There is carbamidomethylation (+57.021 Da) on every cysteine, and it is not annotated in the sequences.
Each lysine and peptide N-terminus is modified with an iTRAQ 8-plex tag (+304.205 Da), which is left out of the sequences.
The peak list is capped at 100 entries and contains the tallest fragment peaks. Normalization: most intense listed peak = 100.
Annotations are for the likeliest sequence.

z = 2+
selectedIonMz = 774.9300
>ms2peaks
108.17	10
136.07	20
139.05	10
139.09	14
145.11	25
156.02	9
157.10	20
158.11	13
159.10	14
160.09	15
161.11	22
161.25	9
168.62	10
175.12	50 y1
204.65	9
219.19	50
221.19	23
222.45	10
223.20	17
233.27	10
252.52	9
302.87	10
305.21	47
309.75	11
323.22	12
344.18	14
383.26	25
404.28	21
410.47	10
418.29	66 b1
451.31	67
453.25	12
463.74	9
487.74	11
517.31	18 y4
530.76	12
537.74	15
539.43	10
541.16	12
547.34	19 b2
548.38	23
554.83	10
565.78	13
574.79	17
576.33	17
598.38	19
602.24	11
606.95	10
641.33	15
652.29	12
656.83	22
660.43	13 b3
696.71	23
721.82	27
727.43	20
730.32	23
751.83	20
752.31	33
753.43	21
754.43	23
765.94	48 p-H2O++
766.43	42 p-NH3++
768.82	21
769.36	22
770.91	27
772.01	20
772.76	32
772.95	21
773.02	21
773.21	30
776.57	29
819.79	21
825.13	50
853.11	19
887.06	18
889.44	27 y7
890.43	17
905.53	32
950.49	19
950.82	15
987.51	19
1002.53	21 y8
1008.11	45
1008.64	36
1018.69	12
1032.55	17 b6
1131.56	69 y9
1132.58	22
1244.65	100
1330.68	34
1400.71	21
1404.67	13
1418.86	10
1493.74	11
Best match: LEIENETLQR
Confidence: 95%
Lower-ranked matches: none
Elemental formula: C59[13C]7H113N18[15N]O23; Calculated mass: 1547.8462 Da; Error: -0.5 ppm; Share of listed intensity explained: 19%; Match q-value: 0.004; Protein match: Calponin-homology (CH) domain-containing protein (PHATRDRAFT_45285, B7FX51); Position in protein: 436-445; Neutral mass: 1547.845 Da; Order not shown by the fragments: E4-E6, T7-Q9

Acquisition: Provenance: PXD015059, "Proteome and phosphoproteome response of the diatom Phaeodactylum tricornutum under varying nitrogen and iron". Organism of origin: Phaeodactylum tricornutum. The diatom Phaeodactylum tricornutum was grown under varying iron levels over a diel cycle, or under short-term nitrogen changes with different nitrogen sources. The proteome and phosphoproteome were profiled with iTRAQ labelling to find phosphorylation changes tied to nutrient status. Sample conditions: material: cells. Cleaved with trypsin. Which instrument? LTQ Orbitrap Velos.